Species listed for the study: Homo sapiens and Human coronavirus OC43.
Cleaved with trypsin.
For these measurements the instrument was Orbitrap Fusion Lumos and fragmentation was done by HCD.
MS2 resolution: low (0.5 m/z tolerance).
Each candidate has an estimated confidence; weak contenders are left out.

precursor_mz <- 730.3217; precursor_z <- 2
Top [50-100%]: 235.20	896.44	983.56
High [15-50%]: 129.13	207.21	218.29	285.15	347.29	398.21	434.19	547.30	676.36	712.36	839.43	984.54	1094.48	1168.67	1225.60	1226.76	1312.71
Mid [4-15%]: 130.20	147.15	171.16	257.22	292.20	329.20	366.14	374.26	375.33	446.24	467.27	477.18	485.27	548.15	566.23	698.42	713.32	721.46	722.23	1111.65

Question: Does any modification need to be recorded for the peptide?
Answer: Modified: yes (oxidation on M1).

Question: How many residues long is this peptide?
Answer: Its length is 14 residues.

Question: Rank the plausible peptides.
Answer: M(ox)SGGQSGYELSEAK (confidence 99%)

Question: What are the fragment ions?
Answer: 129.13 (y1-H2O), 147.15 (y1), 207.21 (a2), 218.29 (y2), 235.20 (b2), 292.20 (b3), 329.20 (y3-H2O), 347.29 (y3), 434.19 (y4), 477.18 (b5), 547.30 (y5), 548.15 (y5 iso1), 676.36 (y6), 721.46 (precursor-H2O^2), 839.43 (y7), 896.44 (y8), 983.56 (y9), 984.54 (y9 iso1), 1094.48 (y10-NH3), 1111.65 (y10), 1168.67 (y11), 1225.60 (y12), 1226.76 (y12 iso1), 1312.71 (y13)

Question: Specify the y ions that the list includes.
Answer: y1, y2, y3, y4, y5, y6, y7, y8, y9, y10, y11, y12 and y13.

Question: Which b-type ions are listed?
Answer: b2, b3 and b5.